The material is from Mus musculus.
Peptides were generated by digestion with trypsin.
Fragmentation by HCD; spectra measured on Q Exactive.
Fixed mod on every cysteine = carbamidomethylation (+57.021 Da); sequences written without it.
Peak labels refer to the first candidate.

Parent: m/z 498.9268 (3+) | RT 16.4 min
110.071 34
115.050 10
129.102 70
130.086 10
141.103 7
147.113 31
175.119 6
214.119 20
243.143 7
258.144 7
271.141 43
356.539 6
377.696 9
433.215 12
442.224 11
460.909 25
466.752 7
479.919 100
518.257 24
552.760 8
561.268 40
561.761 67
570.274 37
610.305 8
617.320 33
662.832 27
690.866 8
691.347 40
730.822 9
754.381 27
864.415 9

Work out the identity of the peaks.
mz,ion
147.113,y1
518.257,y4
617.320,y5
754.381,y6
377.696,y6++
570.274,y9++
691.347,y10++
610.305,b9++
129.102,y1-H2O
130.086,y1-NH3
258.144,y2-H2O
433.215,y7-NH3++
561.268,y9-H2O++
561.761,y9-NH3++
110.071,imm. H

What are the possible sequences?
  LK(+114.04)QEQHVQNEK [99%]

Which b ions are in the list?
b9.

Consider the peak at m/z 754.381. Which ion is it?
Ion: y6. m/z: 754.381. Corresponds to the last 6 residues (HVQNEK), charge 1+.

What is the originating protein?
cAMP-dependent protein kinase catalytic subunit PRKX (Prkx, Q922R0), residues 85 to 95.